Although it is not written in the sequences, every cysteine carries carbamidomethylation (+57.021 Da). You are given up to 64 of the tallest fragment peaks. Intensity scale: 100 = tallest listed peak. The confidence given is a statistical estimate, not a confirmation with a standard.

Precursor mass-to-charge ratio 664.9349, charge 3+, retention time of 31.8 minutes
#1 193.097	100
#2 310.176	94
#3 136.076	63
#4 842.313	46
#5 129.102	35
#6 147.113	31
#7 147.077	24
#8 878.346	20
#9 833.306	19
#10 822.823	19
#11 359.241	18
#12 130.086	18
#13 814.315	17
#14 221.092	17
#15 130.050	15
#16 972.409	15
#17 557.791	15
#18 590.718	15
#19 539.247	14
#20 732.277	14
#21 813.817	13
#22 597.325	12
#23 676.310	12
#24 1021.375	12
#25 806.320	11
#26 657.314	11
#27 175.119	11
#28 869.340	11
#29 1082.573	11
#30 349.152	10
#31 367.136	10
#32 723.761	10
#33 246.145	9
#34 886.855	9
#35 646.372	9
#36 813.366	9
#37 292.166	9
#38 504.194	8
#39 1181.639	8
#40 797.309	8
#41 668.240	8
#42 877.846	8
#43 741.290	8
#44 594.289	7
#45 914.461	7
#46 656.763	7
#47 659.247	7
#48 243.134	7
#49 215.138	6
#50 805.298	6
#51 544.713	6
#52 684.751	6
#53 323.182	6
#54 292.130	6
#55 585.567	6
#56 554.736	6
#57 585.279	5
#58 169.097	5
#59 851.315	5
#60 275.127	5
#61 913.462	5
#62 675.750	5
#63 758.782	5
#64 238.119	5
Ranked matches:
1) GYQYILECDHHGGDYK with a calcium ion in place of two protons (+37.947 Da); the site is not settled - very likely, 90%
Assignments:
#1 193.097	100 a2
#2 310.176	94 y2
#3 136.076	63 imm Y
#4 842.313	46 b14^2
#5 129.102	35 y1-18
#6 147.113	31 y1
#7 147.077	24 y2-17^2
#8 878.346	20 y14-17^2
#9 833.306	19 b14-18^2
#10 822.823	19 y13^2
#11 359.241	18 n/a
#12 130.086	18 y1-17
#13 814.315	17 y13-17^2
#14 221.092	17 b2
#15 130.050	15 n/a
#16 972.409	15 n/a
#17 557.791	15 n/a
#18 590.718	15 n/a
#19 539.247	14 y5
#20 732.277	14 n/a
#21 813.817	13 y13-18^2
#22 597.325	12 n/a
#23 676.310	12 y6
#24 1021.375	12 n/a
#25 806.320	11 n/a
#26 657.314	11 n/a
#27 175.119	11 n/a
#28 869.340	11 n/a
#29 1082.573	11 n/a
#30 349.152	10 b3
#31 367.136	10 int HGGD
#32 723.761	10 n/a
#33 246.145	9 n/a
#34 886.855	9 y14^2
#35 646.372	9 n/a
#36 813.366	9 y7
#37 292.166	9 y2-18
#38 504.194	8 n/a
#39 1181.639	8 n/a
#40 797.309	8 n/a
#41 668.240	8 n/a
#42 877.846	8 y14-18^2
#43 741.290	8 y12^2
#44 594.289	7 n/a
#45 914.461	7 n/a
#46 656.763	7 n/a
#47 659.247	7 b10^2
#48 243.134	7 n/a
#49 215.138	6 n/a
#50 805.298	6 n/a
#51 544.713	6 y9^2
#52 684.751	6 y11^2
#53 323.182	6 n/a
#54 292.130	6 int YQ
#55 585.567	6 n/a
#56 554.736	6 n/a
#57 585.279	5 n/a
#58 169.097	5 n/a
#59 851.315	5 n/a
#60 275.127	5 int HH
#61 913.462	5 n/a
#62 675.750	5 y11-18^2
#63 758.782	5 n/a
#64 238.119	5 n/a

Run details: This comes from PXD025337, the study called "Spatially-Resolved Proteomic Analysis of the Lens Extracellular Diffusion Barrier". The sample derives from Bos taurus. The sample: material: lens cortex (laser capture microdissected). Protease used: trypsin. Run on Q Exactive Plus, fragmented with HCD.